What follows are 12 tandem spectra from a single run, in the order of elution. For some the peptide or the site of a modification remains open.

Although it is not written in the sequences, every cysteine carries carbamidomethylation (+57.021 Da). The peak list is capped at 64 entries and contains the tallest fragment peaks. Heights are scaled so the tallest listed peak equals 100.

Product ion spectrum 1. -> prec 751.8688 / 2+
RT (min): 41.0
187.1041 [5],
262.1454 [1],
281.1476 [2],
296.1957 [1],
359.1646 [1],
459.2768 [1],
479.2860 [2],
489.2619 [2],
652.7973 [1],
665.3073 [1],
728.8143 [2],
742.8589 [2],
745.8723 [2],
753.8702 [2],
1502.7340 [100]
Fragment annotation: p-H2O 2+ = 742.86; p = 1502.73
Matches:
- SEDGIEREPETIK 0.25

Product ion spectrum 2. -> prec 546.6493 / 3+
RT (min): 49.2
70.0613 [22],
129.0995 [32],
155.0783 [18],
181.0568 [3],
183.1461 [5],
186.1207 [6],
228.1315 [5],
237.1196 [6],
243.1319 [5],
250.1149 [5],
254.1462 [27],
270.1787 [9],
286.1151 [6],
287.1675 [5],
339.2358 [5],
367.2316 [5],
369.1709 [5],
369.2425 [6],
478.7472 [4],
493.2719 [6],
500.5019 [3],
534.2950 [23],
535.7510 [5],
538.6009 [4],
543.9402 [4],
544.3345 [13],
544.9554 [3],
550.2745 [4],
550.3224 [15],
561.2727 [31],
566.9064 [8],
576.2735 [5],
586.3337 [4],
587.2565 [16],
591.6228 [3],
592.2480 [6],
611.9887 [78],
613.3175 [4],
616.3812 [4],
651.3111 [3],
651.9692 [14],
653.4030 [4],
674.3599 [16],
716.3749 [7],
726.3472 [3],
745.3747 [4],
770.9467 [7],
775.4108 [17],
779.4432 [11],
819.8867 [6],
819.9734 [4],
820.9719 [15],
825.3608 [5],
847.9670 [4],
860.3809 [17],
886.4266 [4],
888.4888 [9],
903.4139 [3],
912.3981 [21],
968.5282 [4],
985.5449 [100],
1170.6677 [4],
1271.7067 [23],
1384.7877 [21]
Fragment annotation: y6 = 561.27; y7 +L = 674.36; y8 +T = 775.41; y9 +L = 888.49; y10 +P = 985.54; y10 2+ = 493.27; y12 +GK = 1170.67; y13 +T = 1271.71; y14 +I = 1384.79; y16 2+ +GV = 770.95; b3 +PGV = 254.15; b4 +I = 367.23; b7 +TGK = 653.40; y10-NH3 = 968.53; GVI internal = 270.18
Matches:
- PGVITGKPLTLGGSQGR 0.99
Chemical formula: C71H124N22O22
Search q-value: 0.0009
Protein: Glutamate dehydrogenase (CPM_1207, A0A1N5V2F4)
Protein positions: 170-186

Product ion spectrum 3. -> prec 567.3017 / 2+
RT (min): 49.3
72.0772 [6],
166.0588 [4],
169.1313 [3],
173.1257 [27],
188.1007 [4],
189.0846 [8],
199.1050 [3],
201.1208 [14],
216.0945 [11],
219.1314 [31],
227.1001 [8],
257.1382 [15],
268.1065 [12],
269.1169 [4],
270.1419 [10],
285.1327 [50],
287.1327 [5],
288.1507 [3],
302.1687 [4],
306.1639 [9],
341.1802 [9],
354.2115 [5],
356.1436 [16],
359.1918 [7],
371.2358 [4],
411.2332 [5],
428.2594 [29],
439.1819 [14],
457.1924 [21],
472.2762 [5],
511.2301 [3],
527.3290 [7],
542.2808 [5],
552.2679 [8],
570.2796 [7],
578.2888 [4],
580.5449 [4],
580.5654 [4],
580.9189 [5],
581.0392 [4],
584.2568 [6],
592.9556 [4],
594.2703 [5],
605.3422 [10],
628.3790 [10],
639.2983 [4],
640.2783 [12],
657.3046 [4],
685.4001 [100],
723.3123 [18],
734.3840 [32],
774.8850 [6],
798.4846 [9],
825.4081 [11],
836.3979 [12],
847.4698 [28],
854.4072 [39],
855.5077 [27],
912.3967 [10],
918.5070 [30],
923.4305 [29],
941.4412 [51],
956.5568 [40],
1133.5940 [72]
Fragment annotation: y3 +PVR = 371.24; y5 +SF = 605.34; y6 +E = 734.38; y7 +I = 847.47; y8 +A = 918.51; b2 +NT = 216.09; b3 +A = 287.13; y3-NH3 = 354.21; a2 = 188.10; p = 1133.59
Matches:
- NTAIESFPVR 0.55

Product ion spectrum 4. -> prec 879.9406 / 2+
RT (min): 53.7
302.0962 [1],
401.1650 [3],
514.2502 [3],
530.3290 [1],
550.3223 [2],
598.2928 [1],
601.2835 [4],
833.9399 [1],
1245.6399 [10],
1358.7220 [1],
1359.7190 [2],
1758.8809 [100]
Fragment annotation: y13 = 1245.64; y14 +I = 1358.72; b3 +N(deam)GE = 302.10; b4 +V = 401.17; b5 +I = 514.25; b6 +S = 601.28; y5-NH3 = 530.33; p = 1758.88; y14 13C = 1359.72
Matches:
- N(deam)GEVISPPEGSGSISSLK 0.55

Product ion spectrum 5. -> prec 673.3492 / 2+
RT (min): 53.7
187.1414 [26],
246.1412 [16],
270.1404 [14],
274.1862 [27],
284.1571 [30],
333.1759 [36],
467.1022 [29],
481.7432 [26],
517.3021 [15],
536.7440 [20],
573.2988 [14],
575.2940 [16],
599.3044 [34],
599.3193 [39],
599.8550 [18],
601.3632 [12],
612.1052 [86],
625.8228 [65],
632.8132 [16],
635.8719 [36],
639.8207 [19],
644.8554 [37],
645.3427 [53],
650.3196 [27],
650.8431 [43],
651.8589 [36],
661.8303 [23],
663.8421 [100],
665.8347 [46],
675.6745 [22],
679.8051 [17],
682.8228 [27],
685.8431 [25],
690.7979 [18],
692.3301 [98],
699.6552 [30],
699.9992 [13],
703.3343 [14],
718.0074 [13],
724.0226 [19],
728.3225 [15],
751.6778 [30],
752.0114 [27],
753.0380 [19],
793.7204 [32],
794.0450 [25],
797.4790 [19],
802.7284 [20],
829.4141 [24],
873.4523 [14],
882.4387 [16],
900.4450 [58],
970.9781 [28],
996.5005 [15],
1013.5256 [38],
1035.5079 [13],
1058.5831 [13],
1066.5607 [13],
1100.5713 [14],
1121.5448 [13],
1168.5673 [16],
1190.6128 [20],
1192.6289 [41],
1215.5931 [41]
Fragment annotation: y2 +NI = 246.14; y3 +S = 333.18; y5 +AL = 517.30; b8 = 829.41; b9 +A = 900.45; b10 +L = 1013.53; b11 +S = 1100.57; b3-H2O = 284.16; b9-H2O = 882.44; b10-NH3 = 996.50
Matches:
- VTTANQDVALSNI 0.60

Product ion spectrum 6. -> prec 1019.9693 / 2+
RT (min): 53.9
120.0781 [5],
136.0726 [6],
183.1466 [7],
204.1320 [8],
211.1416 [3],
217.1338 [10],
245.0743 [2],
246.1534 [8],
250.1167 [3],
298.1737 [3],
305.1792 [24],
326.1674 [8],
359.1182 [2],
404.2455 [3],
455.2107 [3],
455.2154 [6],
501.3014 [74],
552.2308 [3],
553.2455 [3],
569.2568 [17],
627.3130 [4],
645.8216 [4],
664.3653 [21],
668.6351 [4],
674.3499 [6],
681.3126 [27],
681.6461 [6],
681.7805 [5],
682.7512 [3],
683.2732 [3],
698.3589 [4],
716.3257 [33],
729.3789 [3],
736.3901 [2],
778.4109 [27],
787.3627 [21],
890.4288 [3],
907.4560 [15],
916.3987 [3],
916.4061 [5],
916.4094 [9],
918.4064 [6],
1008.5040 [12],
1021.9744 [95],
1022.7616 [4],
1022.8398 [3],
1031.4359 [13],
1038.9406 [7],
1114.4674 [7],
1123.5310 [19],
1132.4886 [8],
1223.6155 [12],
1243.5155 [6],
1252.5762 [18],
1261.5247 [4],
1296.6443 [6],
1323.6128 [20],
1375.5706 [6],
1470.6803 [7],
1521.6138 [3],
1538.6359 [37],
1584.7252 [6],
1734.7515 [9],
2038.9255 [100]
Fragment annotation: y2 +GK = 204.13; y3 +T = 305.18; y4 +V = 404.25; y5 +P = 501.30; y6 +Y = 664.37; y7 +N = 778.41; y8 +E = 907.46; y9 +T = 1008.50; y10 +D = 1123.53; y11 +E = 1252.58; y12 +A = 1323.61; y13 +F = 1470.68; y14 +N = 1584.73; b2 +PI = 211.14; b3 +D = 326.17; b4 +E = 455.22; b5 +N = 569.26; b6 +F = 716.33; b7 +A = 787.36; b8 +E = 916.41; b9 +D = 1031.44; b10 +T = 1132.49; b11 +E = 1261.52; b12 +N = 1375.57; b13 +Y = 1538.64; b15 +PV = 1734.75; y8-NH3 = 890.43; b5-NH3 = 552.23; b10-H2O = 1114.47; b11-H2O = 1243.52; b13-NH3 = 1521.61; a2 = 183.15; a3 = 298.17; p = 2038.93; DEN internal = 359.12; F immonium = 120.08
Matches:
- PIDENFAEDTENYPVTGK 0.99
Chemical formula: C89H131N21O34
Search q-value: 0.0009
Protein: Zinc-containing ferredoxin (CPM_0273, A0A1N5SNY9)
Protein positions: 13-30

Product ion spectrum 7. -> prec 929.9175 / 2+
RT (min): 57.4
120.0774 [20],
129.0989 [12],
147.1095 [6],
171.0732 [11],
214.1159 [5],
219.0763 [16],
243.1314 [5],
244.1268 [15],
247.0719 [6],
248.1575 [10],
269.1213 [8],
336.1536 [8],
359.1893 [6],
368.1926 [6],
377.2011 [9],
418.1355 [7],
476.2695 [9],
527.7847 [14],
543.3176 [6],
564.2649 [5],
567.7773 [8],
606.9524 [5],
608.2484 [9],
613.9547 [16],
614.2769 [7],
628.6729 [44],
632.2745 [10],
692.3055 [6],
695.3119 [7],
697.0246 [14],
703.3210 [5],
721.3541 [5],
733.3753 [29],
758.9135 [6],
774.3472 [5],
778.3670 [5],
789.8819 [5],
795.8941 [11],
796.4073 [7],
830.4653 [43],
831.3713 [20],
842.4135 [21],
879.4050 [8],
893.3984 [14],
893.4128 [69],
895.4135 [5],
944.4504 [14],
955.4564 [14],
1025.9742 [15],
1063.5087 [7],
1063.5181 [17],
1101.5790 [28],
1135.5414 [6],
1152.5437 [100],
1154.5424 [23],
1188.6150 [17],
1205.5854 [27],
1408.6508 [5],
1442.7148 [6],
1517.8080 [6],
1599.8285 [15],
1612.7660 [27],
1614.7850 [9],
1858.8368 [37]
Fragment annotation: y2 +TK = 248.16; y3 +E = 377.20; y4 +V = 476.27; y11 2+ = 614.28; y14 2+ +QTV = 778.37; y15 +G = 1612.77; b2 +DM = 247.07; b6 = 632.27; b7 +A = 703.32; b8 +A = 774.35; b9 +G = 831.37; b10 +L = 944.45; y3-H2O = 359.19; a2 = 219.08
Matches:
- DMGQTVAAGLCQEVETK, carrying a sodium ion in place of a proton (+21.982 Da) at an undetermined site 0.90
Protein: Elongation factor 1-alpha (tuf, A0A1N5VKZ6)
Protein positions: 408-424

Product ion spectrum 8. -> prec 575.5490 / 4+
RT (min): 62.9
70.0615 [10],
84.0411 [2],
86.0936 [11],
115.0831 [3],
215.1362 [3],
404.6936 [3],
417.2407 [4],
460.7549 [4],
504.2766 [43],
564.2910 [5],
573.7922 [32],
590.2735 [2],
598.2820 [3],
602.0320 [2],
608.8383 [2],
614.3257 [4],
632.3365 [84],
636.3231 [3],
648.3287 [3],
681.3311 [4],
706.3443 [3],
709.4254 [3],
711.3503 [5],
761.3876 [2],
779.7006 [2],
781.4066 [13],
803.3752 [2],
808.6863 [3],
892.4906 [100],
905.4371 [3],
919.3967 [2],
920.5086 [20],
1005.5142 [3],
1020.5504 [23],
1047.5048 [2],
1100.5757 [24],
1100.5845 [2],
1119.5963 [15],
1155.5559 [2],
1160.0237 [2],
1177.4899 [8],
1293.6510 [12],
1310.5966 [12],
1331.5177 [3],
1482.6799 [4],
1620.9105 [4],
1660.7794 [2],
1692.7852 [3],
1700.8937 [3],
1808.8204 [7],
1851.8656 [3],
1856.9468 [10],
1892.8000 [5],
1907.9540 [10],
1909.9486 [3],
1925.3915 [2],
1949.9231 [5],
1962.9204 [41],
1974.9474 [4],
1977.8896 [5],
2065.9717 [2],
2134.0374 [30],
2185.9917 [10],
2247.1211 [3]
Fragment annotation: no assignments
Matches: not identified

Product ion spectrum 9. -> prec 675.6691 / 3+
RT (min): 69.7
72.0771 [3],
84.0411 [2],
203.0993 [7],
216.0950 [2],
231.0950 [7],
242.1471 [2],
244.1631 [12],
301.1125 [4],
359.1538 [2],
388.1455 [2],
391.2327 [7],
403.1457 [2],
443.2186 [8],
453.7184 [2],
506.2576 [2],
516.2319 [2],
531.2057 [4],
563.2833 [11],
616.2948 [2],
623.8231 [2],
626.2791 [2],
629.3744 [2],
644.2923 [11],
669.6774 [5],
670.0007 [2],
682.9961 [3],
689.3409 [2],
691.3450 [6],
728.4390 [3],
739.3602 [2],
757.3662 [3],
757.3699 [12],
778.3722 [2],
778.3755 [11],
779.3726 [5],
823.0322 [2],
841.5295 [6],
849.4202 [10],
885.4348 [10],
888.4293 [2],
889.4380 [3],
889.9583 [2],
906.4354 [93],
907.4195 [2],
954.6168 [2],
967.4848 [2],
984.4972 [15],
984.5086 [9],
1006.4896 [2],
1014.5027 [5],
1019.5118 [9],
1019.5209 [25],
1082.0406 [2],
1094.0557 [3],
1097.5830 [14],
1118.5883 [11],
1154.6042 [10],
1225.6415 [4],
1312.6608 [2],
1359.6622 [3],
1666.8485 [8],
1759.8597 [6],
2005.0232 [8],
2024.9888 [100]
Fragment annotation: no assignments
Matches: unknown

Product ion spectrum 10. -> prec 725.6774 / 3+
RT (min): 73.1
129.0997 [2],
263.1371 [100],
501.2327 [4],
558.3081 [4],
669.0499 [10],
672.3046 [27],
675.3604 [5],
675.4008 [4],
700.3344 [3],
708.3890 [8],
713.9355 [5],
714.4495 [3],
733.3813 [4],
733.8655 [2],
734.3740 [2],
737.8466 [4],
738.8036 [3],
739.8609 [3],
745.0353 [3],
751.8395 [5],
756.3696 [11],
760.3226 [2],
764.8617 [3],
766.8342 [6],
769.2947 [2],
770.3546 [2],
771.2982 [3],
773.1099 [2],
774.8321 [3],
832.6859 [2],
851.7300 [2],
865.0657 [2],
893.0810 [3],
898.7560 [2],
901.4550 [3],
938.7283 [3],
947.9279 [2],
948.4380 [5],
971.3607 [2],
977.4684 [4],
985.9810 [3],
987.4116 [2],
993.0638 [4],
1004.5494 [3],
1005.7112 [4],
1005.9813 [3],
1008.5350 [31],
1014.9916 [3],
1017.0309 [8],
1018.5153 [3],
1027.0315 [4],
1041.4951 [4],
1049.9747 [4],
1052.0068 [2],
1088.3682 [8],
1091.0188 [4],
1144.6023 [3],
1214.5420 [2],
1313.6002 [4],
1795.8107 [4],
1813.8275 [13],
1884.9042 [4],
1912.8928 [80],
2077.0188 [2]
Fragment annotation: no assignments
Matches: no reliable match

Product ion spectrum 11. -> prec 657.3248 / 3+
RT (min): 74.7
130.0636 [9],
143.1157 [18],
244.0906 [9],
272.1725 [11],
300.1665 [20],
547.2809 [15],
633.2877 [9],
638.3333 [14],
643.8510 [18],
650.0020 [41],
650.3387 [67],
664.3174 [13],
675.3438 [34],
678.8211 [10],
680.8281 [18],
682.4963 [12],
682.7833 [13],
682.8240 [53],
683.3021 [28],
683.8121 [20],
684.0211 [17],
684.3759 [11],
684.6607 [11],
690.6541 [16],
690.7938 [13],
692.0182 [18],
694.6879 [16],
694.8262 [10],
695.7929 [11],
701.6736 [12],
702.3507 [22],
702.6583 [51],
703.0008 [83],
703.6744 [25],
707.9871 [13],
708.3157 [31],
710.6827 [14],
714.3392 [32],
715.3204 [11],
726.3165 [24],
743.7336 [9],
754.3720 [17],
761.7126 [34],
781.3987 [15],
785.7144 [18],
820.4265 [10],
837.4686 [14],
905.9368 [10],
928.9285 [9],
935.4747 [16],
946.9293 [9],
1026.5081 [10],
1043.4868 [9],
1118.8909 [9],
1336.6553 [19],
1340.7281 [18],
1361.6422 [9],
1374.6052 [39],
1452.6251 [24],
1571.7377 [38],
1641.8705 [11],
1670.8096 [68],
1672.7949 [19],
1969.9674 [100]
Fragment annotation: no assignments
Matches: unassigned

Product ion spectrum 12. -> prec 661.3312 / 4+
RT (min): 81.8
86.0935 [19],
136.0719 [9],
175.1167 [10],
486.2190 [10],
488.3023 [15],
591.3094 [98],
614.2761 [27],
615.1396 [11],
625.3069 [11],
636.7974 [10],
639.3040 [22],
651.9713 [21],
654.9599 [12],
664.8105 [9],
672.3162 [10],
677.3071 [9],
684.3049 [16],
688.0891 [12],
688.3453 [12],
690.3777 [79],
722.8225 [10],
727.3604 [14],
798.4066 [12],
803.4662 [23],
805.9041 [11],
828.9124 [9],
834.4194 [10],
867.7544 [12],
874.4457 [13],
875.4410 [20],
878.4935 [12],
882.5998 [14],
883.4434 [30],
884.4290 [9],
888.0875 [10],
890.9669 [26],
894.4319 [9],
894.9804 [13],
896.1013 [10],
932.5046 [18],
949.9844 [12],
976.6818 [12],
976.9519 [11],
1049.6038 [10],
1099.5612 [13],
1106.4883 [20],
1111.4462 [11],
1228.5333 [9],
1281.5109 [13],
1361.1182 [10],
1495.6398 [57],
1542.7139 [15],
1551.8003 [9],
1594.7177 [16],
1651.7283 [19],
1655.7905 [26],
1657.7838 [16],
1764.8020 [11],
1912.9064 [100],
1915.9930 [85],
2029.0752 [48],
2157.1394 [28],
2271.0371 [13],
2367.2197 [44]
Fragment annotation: no assignments
Matches: no confident match

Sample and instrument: The sample is from Cuniculiplasma divulgatum. Sample conditions: strain: S5 (JCM 30642T); material: cells; medium: modified DSMZ medium 88. Cleaved with trypsin.